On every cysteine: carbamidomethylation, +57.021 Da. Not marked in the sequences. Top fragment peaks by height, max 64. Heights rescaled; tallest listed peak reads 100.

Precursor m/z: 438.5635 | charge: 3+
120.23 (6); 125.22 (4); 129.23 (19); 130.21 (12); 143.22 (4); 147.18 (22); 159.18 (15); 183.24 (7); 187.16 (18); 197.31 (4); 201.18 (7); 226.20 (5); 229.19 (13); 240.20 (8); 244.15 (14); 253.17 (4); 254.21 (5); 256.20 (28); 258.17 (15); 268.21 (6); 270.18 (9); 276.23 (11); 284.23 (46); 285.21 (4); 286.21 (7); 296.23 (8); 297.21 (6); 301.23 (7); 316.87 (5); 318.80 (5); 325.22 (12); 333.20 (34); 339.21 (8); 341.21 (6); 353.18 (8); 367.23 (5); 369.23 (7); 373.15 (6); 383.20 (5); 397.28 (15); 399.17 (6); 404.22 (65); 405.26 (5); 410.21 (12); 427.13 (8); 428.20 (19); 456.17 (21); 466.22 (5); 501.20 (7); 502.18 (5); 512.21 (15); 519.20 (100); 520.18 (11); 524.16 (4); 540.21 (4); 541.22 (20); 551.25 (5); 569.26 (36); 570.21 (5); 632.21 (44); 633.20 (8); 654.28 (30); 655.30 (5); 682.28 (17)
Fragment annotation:
147.18: y1
276.23: y2
333.20: y3
404.22: y4
519.20: y5
632.21: y6
316.87: y6²⁺
284.23: b2
397.28: b3
512.21: b4
569.26: b5
682.28: b6
456.17: b8²⁺
258.17: y2-H2O
501.20: y5-H2O
551.25: b5-H2O
256.20: a2
369.23: a3
159.18: imm(W)
405.26: y4 M+1
520.18: y5 M+1
570.21: b5 M+1
633.20: y6 M+1
Suggested sequence: PWIDGLLDAGEK [0.99]
PTMs: none | Error: +1.8 ppm | Intensity explained: 60% | Bonds covered: 10 of 11 | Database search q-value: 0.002 | Order not fixed by the main ion series: P1-W2

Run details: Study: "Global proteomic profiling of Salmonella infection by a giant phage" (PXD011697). Sample source (organism): Salmonella phage SPN3US. Experimental condition: material: cells; medium: M9CA medium with glucose. enzyme=trypsin. Spectra were acquired on Orbitrap Fusion Lumos. Low-resolution MS/MS; allow 0.5 m/z on fragment masses.